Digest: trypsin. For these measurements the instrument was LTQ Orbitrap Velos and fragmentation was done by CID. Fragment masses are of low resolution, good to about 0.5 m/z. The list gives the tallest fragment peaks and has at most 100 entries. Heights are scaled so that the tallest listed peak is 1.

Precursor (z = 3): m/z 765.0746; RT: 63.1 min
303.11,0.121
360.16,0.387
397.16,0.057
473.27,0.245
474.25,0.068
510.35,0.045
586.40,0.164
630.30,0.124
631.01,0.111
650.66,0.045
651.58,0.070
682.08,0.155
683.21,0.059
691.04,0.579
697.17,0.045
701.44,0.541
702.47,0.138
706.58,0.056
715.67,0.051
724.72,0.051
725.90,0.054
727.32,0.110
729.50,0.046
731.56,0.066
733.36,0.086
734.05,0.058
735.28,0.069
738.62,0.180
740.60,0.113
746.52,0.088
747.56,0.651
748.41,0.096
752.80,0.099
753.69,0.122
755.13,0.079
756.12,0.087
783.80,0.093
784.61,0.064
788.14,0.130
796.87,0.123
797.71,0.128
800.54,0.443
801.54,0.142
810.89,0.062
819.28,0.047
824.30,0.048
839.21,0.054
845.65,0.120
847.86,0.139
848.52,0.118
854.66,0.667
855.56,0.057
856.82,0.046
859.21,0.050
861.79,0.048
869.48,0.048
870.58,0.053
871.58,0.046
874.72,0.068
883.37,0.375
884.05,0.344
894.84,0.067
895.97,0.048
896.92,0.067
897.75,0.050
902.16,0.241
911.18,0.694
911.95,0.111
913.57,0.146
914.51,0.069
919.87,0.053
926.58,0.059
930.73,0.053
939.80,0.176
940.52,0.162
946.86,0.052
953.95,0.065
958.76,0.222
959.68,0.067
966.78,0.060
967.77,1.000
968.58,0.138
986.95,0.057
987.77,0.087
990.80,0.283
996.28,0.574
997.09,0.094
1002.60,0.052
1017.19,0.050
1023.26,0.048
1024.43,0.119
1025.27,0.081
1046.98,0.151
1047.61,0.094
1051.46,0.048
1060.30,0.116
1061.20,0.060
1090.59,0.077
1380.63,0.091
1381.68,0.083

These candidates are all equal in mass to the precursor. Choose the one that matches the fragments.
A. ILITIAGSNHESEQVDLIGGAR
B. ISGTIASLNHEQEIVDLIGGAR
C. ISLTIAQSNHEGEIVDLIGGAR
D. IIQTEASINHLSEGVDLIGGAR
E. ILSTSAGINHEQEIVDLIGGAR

Answer: C, ISLTIAQSNHEGEIVDLIGGAR. How many b and y ions match? 21 for A, 21 for B, 27 for C, 19 for D and 23 for E.

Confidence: 99%
Matched peaks:
mz,ion
967.77,b18²⁺
911.18,b17²⁺
854.66,b16²⁺
747.56,b14²⁺
691.04,b13²⁺
996.28,b19²⁺
701.44,y7
800.54,y8
360.16,y4
883.37,y17²⁺
990.80,y19²⁺
473.27,y5
902.16,b17-H2O²⁺
958.76,b18-H2O²⁺
738.62,b14-H2O²⁺
586.40,y6
682.08,b13-H2O²⁺
1046.98,y20²⁺
913.57,y9
801.54,y8 13C
847.86,y16²⁺
702.47,y7 13C
788.14,b15-H2O²⁺
796.87,b15²⁺
303.11,y3
845.65,b16-H2O²⁺
1024.43,b20²⁺
1060.30,b21²⁺
740.60,y14²⁺
727.32,b7 or y21³⁺
783.80,y15²⁺
1380.63,b13
1381.68,b13 13C
1090.59,y21²⁺
914.51,y9 13C
474.25,y5 13C
510.35,b5-H2O